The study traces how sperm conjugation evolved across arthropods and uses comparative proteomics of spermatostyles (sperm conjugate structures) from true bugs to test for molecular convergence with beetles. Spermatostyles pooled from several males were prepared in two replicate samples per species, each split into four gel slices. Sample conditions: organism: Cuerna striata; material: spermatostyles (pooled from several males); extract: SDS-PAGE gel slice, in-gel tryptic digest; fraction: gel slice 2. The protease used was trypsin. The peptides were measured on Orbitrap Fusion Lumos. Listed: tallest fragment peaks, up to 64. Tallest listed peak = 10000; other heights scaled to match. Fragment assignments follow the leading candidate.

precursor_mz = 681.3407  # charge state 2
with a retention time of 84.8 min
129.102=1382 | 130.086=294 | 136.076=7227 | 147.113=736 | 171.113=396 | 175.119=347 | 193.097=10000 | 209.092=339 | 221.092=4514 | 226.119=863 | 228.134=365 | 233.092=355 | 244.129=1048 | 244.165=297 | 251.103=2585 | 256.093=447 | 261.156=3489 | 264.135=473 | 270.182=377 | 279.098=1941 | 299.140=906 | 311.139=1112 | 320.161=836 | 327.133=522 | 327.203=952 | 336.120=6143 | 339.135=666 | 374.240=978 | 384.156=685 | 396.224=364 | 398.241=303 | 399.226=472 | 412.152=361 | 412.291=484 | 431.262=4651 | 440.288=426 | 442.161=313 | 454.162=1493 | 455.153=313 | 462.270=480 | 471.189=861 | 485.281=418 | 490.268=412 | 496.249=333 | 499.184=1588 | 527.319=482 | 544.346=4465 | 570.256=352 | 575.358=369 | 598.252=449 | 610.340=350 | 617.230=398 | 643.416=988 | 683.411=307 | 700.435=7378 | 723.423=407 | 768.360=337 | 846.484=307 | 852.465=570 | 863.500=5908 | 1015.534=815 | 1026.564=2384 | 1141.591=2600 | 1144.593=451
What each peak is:
mz,ion
147.113,y1 +K
261.156,y2 +N
374.240,y3 +L
431.262,y4 +G
544.346,y5 +L
643.416,y6 +V
700.435,y7 +G
863.500,y8 +Y
1026.564,y9 +Y
1141.591,y10 +D
221.092,b2 +GY
336.120,b3 +D
499.184,b4 +Y
129.102,y1-H2O
130.086,y1-NH3
244.129,y2-NH3
527.319,y5-NH3
683.411,y7-NH3
193.097,a2
471.189,a4
171.113,internal LG
228.134,internal LN
251.103,internal YD-CO
270.182,internal GVL
279.098,internal YD
299.140,internal YY-CO
320.161,internal YGV
327.133,internal YY
327.203,internal GVLG
384.156,internal YYG
398.241,internal LGLN
442.161,internal YDY
136.076,immonium Y
Interpretation: GYDYYGVLGLNK - 99%
Molecular formula: C64H92N14O19
Mass error: +0.4 ppm
Explained intensity: 84%
Cleavages seen: 10 of 11
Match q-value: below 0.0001